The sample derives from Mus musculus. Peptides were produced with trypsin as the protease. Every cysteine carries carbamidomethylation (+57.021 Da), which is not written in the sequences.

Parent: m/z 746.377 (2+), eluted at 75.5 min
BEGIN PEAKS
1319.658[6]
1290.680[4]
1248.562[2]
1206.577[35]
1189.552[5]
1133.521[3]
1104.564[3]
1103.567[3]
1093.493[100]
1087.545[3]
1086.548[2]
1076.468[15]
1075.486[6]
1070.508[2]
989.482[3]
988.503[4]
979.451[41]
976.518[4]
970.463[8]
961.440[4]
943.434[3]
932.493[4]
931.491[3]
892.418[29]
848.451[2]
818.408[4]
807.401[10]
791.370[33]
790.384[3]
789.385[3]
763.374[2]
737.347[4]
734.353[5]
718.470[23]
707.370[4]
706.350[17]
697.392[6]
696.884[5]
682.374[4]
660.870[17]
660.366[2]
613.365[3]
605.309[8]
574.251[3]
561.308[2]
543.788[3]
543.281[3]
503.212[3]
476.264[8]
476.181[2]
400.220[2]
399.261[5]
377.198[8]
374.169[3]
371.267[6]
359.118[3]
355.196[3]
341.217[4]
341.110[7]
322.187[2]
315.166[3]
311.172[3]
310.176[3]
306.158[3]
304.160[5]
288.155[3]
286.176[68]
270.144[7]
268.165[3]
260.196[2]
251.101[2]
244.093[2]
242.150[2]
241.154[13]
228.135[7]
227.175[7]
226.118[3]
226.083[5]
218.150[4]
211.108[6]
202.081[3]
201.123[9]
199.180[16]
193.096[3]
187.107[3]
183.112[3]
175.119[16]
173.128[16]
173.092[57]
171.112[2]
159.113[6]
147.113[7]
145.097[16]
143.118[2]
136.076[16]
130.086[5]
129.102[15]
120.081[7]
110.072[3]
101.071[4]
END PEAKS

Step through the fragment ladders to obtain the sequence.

The precursor m/z of 746.377 at charge 2+ translates to a neutral mass of 1490.739 Da.

y ions read from the C-terminal end; the starting point is water plus a proton (19.018):
y1 175.119: +156.101 = R
y2 306.158: +131.039 = M
y3 377.198: +71.040 = A
y4 476.264: +99.066 = V
y5 605.309: +129.045 = E
y6 734.353: +129.044 = E
y7 791.370: +57.017 = G
y8 892.418: +101.048 = T
y9 979.451: +87.033 = S
y10 1093.493: +114.042 = N
y11 1206.577: +113.084 = L/I
y12 1319.658: +113.081 = L/I
How far from the last y ion to MH+? 172.09 = a mass that would fit A + T

b series, N-terminal residue first, counted from a proton (1.007):
b2 173.092: +172.085 = a mass that would fit A + T
b3 286.176: +113.084 = L/I
b4 399.261: +113.085 = L/I

The steps fix [172.085 Da]LLNSTGEEVAMR, where a mass stands for residues that they leave open. L stands for leucine or isoleucine, which have the same mass.

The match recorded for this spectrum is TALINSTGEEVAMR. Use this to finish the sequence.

Gap 172.085 -> TA (172.085)
The whole peptide comes to 1490.740 Da, against 1490.739 measured.

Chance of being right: 0.99
Explained peaks: 1093.493 = y10 | 286.176 = b3 | 173.092 = b2 | 979.451 = y9 | 1206.577 = y11 | 791.370 = y7 | 892.418 = y8 | 175.119 = y1 | 199.180 = LI-CO internal | 145.097 = a2 | 1076.468 = y10-NH3 | 377.198 = y3 | 605.309 = y5 | 476.264 = y4 | 228.135 = IN internal | 227.175 = LI internal | 1075.486 = y10-H2O | 1319.658 = y12 | 371.267 = a4 | 399.261 = b4 | 734.353 = y6 | 1189.552 = y11-NH3 | 341.217 = LIN internal | 961.440 = y9-H2O | 202.081 = NS internal | 306.158 = y2 | 268.165 = b3-H2O | 315.166 = INS internal | 171.112 = VA internal | 143.118 = VA-CO internal
Another precursor seems to contribute: ENDYYTPTGEFR/2 at m/z 746.32, with 244.093 = b2 | 322.187 = y2 | 359.118 = b3 | 706.350 = y6 | 807.401 = y7 | 970.463 = y8 | 1133.521 = y9